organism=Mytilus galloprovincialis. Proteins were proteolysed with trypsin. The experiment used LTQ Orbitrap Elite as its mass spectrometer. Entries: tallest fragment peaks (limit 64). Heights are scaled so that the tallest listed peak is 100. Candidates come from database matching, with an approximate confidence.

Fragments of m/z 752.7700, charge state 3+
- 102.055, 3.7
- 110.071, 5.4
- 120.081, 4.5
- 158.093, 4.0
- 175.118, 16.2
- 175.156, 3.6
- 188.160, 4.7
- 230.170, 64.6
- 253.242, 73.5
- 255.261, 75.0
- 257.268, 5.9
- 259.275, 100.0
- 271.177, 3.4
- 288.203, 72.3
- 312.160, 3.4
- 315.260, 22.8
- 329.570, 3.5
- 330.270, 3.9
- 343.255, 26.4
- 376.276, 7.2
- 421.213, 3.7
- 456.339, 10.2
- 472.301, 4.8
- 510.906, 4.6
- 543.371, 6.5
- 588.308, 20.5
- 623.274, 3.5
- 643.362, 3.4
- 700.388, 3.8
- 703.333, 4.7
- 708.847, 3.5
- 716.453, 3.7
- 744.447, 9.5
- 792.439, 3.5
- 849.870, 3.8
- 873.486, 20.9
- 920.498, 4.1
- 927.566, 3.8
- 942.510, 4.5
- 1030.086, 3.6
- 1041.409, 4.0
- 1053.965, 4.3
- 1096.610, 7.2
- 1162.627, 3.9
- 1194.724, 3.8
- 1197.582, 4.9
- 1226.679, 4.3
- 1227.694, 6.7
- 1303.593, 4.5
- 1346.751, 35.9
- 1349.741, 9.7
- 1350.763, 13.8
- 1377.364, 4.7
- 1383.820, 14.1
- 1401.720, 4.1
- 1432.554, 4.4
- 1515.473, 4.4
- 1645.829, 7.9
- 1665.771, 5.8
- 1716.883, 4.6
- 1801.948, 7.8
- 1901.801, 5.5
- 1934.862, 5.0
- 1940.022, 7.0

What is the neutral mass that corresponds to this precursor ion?
By the relation M = (m/z − 1.00728) × 3, M is 2255.288 Da.

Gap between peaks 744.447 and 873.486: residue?
The spacing of 129.039 matches glutamate (E), whose residue mass is 129.043.

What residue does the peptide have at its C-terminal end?
The residue is arginine (R).

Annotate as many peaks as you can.
- 288.203: y2
- 230.170: intact tag
- 343.255: b1
- 315.260: a1
- 873.486: b6
- 588.308: y5
- 175.118: y1
- 1383.820: y10
- 456.339: b2
- 744.447: b5
- 543.371: b3
- 703.333: y6
- 158.093: y1-NH3
- 102.055: immonium E
- 716.453: a5
- 271.177: y2-NH3

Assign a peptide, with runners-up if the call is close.
[TMT6plex]-ILSSNEPLLK[TMT6plex]DNADLR
Chance of being right: 99%
Other contenders: n/a